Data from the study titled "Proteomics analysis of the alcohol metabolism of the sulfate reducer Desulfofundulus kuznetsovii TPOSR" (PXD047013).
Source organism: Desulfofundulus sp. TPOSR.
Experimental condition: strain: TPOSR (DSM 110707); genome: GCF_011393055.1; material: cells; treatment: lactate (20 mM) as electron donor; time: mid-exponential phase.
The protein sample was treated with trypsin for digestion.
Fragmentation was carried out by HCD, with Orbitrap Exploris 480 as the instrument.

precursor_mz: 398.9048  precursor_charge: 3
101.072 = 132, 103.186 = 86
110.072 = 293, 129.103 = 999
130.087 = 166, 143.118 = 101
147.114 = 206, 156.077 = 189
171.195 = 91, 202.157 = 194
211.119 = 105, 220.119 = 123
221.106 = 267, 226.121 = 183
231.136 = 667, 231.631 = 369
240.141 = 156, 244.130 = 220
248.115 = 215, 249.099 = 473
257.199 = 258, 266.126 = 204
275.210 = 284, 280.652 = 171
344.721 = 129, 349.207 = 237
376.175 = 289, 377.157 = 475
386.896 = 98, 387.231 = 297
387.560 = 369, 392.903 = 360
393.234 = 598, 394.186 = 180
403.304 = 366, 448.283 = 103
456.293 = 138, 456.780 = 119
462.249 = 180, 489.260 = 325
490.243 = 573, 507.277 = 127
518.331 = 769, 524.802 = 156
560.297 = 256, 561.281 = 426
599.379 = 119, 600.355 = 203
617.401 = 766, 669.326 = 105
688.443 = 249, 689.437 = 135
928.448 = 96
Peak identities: 101.072 (a(1)), 110.072 (imm. H), 129.103 (y(1)-H2O), 130.087 (y(1)-NH3), 147.114 (y(1)), 202.157 (y(3)(2+)), 244.130 (int DK), 248.115 (b(2)-H2O), 249.099 (b(2)-NH3), 257.199 (y(2)-H2O), 266.126 (b(2)), 275.210 (y(2)), 280.652 (b(5)-H2O(2+)), 344.721 (y(6)(2+)), 376.175 (b(3)-H2O), 377.157 (b(3)-NH3), 392.903 (prec-H2O(3+)), 393.234 (prec-NH3(3+)), 394.186 (b(3)), 403.304 (y(3)), 456.293 (y(8)-H2O(2+)), 456.780 (y(8)-NH3(2+)), 489.260 (b(4)-H2O), 490.243 (b(4)-NH3), 507.277 (b(4)), 518.331 (y(4)), 524.802 (b(9)(2+)), 560.297 (b(5)-H2O), 561.281 (b(5)-NH3), 617.401 (y(5)), 688.443 (y(6))
Top hit: QHQIAVDKKK - confident
Modified residues: none
Calculated monoisotopic mass: 1193.6881 Da
Precursor error: +3.8 ppm
Share of listed intensity explained: 70%
Cleavages seen: 8 of 9
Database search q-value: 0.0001
Order taken from the database: Q1-H2